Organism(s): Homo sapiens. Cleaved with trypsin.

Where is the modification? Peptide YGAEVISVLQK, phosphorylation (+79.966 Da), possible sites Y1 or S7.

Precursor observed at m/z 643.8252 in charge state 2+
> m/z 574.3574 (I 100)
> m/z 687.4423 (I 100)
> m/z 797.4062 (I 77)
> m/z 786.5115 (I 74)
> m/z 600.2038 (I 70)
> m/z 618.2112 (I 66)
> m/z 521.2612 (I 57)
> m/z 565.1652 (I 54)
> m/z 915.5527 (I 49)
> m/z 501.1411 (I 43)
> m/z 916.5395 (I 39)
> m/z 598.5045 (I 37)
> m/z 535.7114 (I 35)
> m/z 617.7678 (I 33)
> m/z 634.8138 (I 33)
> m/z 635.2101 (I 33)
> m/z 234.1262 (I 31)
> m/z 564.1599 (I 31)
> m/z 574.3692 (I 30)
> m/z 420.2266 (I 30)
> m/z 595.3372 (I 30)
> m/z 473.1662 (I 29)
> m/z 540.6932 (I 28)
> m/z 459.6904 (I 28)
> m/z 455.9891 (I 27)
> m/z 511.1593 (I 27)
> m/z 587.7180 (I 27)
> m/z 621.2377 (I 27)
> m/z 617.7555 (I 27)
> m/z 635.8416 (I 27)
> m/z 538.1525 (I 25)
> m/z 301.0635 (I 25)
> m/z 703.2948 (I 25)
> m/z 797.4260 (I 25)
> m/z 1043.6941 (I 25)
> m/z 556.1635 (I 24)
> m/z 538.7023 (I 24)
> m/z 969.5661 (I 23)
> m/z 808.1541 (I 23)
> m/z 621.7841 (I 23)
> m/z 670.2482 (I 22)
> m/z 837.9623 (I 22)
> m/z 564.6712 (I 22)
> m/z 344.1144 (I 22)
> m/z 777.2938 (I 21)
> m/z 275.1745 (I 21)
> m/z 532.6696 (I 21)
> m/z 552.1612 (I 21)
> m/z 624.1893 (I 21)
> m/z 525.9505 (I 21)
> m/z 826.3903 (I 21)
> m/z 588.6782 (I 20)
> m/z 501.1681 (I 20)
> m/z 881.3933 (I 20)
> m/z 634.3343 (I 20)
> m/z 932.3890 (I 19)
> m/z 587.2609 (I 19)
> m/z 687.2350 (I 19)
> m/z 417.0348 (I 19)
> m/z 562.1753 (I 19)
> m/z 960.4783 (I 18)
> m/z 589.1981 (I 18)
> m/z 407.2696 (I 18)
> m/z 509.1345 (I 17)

The ion evidence from y5 at 574.3574, y6 at 687.4423 and y7 at 786.5115 matches a modified Y1 and not a modification on S7. Answer: Y1 (Y(ph)GAEVISVLQK).

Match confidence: 0.99
Interpreted peaks:
y2: 275.1745
y5: 574.3574
y6: 687.4423
y7: 786.5115
y8: 915.5527
b2: 301.0635
b4: 501.1411
b5: 600.2038
y9-17: 969.5661
b8-18: 881.3933
precursor-18(2+): 634.8138